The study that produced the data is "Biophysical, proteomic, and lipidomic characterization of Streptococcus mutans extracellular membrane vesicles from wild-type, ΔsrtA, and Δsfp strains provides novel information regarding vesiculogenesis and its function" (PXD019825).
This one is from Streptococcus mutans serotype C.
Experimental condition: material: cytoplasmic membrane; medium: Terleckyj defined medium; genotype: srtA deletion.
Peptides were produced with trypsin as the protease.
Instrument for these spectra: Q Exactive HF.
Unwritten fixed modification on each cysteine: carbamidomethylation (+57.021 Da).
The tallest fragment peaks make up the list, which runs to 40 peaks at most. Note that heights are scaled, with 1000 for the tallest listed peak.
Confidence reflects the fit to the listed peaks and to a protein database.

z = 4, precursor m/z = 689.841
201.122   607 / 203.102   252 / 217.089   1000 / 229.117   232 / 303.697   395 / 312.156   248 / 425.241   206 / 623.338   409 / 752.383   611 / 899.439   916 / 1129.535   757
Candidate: EVTLLTVEQDIDDGVTEFEVEFTK (confidence 0.60) or other (confidence 0.40)
Peak identities:
- y_5, 623.338
- y_6, 752.383
- y_7, 899.439
- y_9, 1129.535
- b_2, 229.117
- b_3-H2O, 312.156
- b_4-H2O, 425.241
- a_2, 201.122